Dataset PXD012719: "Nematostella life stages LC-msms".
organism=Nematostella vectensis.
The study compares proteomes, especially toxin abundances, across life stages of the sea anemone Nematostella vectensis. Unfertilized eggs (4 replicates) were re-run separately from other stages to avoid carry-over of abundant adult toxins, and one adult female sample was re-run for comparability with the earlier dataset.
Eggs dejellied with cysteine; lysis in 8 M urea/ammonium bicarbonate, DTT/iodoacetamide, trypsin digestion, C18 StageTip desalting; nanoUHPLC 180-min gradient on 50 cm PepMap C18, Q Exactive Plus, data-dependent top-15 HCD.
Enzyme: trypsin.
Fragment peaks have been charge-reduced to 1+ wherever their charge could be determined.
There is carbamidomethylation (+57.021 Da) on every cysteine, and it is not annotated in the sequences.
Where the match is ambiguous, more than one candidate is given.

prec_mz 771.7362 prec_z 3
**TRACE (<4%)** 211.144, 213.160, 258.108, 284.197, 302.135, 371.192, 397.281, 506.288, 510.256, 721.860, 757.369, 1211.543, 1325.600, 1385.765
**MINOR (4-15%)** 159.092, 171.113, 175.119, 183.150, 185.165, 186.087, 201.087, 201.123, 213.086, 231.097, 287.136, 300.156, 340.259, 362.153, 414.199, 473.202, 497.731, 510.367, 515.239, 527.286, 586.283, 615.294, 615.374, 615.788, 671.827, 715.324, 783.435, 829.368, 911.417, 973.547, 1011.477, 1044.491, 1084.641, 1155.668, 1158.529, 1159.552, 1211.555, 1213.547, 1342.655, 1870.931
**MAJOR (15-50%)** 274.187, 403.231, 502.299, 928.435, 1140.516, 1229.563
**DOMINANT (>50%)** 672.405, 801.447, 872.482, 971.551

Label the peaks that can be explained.
ion	m/z
internal-VA	171.113
y1	175.119
internal-IV-CO	185.165
b2	186.087
internal-EA	201.087
internal-VT	201.123
internal-TE-H2O	213.086
internal-IV	213.160
internal-TE	231.097
internal-AEG	258.108
y2	274.187
internal-AIV	284.197
b3	287.136
internal-GEL	300.156
internal-TEA	302.135
internal-AEGL	371.192
y3	403.231
b5	473.202
y4	502.299
b6	586.283
y6	672.405
b7	715.324
y7-H2O	783.435
y7	801.447
b8	829.368
y8	872.482
b9-NH3	911.417
b9	928.435
y9	971.551
b10-H2O	1011.477
y10	1084.641
b11-H2O	1140.516
y11	1155.668
b11	1158.529
b12-H2O	1211.555
b12	1229.563
b13	1342.655
y13	1385.765

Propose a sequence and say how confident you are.
NATGELENVTEAIVAEGLVEVR [secure]

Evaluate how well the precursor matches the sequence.
The calculated value is m/z 771.7359, and the resulting error is +0.3 ppm.

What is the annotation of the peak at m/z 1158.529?
m/z 1158.529 is identified as b11, representing the first 11 residues (NATGELENVTE), charge 1+.

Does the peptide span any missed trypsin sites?
None were missed.

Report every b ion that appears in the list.
b2, b3, b5, b6, b7, b8, b9, b11, b12 and b13.